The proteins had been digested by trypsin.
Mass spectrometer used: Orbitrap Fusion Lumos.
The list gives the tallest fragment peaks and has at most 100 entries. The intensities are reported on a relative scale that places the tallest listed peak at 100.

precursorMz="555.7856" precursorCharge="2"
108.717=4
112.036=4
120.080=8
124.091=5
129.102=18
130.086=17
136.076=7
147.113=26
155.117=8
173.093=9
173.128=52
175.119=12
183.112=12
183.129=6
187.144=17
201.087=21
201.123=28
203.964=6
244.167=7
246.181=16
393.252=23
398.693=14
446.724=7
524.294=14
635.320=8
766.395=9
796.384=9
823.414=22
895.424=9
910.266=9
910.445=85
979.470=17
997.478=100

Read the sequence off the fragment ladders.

The uncharged mass of the precursor at m/z 555.7856 (2+) is 1109.557 Da.

The y series is read from the C-terminus and starts from water plus a proton (19.018):
y1 147.113: +128.095 = K
y2 246.181: +99.068 = V
y3 393.252: +147.071 = F
y4 524.294: +131.042 = M
y6 766.395: +242.101 = a gap (could be N + Q, in either order)
y7 823.414: +57.019 = G
y8 910.445: +87.031 = S
y9 997.478: +87.033 = S
MH+ exceeds the last y ion by 113.09, corresponding to L/I

What the steps support is LSSG[242.101 Da]MFVK; they leave the rest open. Read L as L or I.

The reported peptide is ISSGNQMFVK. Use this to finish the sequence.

242.101 = NQ (calculated 242.102)
The whole peptide comes to 1109.554 Da, against 1109.557 measured.

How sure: high, 99%
Peak identities: 120.08 imm. F, 129.10 y1-18, 130.09 y1-17, 147.11 y1, 173.13 a2, 183.11 b2-18, 201.12 b2, 246.18 y2, 393.25 y3, 446.72 y8-18^2, 524.29 y4, 635.32 y5-17, 766.40 y6, 823.41 y7, 910.45 y8, 979.47 y9-18, 997.48 y9